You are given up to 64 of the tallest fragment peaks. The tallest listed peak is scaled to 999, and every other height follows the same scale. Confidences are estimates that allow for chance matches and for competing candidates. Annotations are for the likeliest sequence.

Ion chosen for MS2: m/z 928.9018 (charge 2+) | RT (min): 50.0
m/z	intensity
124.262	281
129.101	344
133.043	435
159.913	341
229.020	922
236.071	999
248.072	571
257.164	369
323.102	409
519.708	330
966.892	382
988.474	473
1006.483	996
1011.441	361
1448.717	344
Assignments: C(cam) immonium (133.043); y2 (236.071); y3 (323.102); b10-H2O (988.474); b10 (1006.483)
Putative peptide: KELAGGDFTSPDASASSC[Carbamidomethyl]G [weak, 60%]

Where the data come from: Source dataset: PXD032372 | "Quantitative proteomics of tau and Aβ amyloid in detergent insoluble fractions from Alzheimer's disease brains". The sample was obtained from Homo sapiens. Conditions of this sample: material: frontal cortex; clinical group: Alzheimer's disease. Enzymatic digestion was performed using Lys-N. Instrument: Orbitrap Eclipse; fragmentation: HCD.